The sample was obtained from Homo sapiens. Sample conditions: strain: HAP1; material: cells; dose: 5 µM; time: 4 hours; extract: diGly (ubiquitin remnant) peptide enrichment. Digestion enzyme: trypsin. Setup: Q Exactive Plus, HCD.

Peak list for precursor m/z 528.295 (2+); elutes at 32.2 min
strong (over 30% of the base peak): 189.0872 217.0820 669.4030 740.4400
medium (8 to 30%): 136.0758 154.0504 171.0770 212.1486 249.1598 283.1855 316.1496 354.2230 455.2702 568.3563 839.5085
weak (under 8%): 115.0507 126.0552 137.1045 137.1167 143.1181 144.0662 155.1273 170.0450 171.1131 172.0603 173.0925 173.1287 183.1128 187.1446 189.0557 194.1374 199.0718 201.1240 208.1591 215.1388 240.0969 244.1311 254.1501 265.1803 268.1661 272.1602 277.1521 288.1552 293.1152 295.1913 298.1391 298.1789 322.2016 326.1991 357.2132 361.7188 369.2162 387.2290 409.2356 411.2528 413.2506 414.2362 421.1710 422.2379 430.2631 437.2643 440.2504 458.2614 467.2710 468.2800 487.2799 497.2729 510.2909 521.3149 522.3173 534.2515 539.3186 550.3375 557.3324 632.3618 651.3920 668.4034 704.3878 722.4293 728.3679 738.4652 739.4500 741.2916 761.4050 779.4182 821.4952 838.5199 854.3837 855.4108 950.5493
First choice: SEVATLTAAGK[+8.0142]
Probability correct: 0.99
Modified residues: a heavy SILAC label on K11; Molecular formula: C38[13C]6H78N10[15N]2O17; Calculated mass: 1054.5750 Da; Source protein: ATP synthase F(1) complex subunit gamma, mitochondrial (ATP5F1C, P36542); Location: 116-126; Taxon: Homo sapiens; Order taken from the database: S1-E2
Peaks accounted for: 137.1167 y1-H2O | 143.1181 int VA-CO | 155.1273 y1 | 171.1131 int VA | 173.0925 int AT | 187.1446 int TL-CO | 189.0872 a2 | 194.1374 y2-H2O | 199.0718 b2-H2O | 212.1486 y2 | 215.1388 int TL | 217.0820 b2 | 244.1311 int TAA | 254.1501 int VAT-H2O | 272.1602 int VAT | 283.1855 y3 | 288.1552 a3 | 298.1391 b3-H2O | 316.1496 b3 | 326.1991 y7-H2O++ | 354.2230 y4 | 357.2132 int LTAA | 361.7188 y8-H2O++ | 411.2528 y9-H2O++ | 437.2643 y5-H2O | 455.2702 y5 | 568.3563 y6 | 651.3920 y7-H2O | 669.4030 y7 | 722.4293 y8-H2O | 740.4400 y8 | 821.4952 y9-H2O | 839.5085 y9 | 950.5493 y10-H2O